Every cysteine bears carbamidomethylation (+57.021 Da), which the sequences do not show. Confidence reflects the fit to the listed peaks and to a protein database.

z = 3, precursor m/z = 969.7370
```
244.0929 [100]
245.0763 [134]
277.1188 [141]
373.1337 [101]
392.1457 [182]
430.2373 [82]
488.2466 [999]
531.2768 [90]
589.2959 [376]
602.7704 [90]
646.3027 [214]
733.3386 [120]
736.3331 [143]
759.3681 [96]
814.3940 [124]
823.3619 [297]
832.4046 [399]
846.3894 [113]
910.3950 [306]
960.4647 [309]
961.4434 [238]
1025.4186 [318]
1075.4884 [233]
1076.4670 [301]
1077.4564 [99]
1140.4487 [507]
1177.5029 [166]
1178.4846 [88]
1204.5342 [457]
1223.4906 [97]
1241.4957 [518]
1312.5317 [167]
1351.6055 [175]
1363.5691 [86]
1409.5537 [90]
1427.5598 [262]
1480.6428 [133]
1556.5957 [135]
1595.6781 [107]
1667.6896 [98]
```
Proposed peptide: KTEATDSVQDEFEDATDDSSM[Oxidation]TPSER, 99%
PTMs: oxidation on M21; Formula: C115H179N31O55S; Share of listed intensity explained: 88%; Cleavages seen: 18 of 25; Protein match: Uncharacterized protein (RvY_09625-1, A0A1D1VA16); Location: 133-158; Protein's organism: Ramazzottius varieornatus
Assignments:
```
244.0929 [100] internal-QD
245.0763 [134] internal-DE
277.1188 [141] internal-EF
373.1337 [101] internal-QDE
392.1457 [182] internal-DEF
430.2373 [82] n/a
488.2466 [999] y4
531.2768 [90] b5
589.2959 [376] y5
602.7704 [90] b11++
646.3027 [214] b6
733.3386 [120] b7
736.3331 [143] y6
759.3681 [96] y7-CH4SO
814.3940 [124] b8-H2O
823.3619 [297] y7
832.4046 [399] b8
846.3894 [113] n/a
910.3950 [306] y8
960.4647 [309] b9
961.4434 [238] n/a
1025.4186 [318] y9
1075.4884 [233] b10
1076.4670 [301] n/a
1077.4564 [99] n/a
1140.4487 [507] y10
1177.5029 [166] y11-CH4SO
1178.4846 [88] n/a
1204.5342 [457] b11
1223.4906 [97] y11-H2O
1241.4957 [518] y11
1312.5317 [167] y12
1351.6055 [175] b12
1363.5691 [86] y13-CH4SO
1409.5537 [90] y13-H2O
1427.5598 [262] y13
1480.6428 [133] b13
1556.5957 [135] y14
1595.6781 [107] b14
1667.6896 [98] n/a
```

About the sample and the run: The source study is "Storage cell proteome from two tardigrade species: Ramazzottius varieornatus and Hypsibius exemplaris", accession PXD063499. The study covers Ramazzottius varieornatus and Hypsibius exemplaris. Cleavage enzyme: trypsin. MS/MS on Orbitrap Exploris 480, fragmentation by HCD.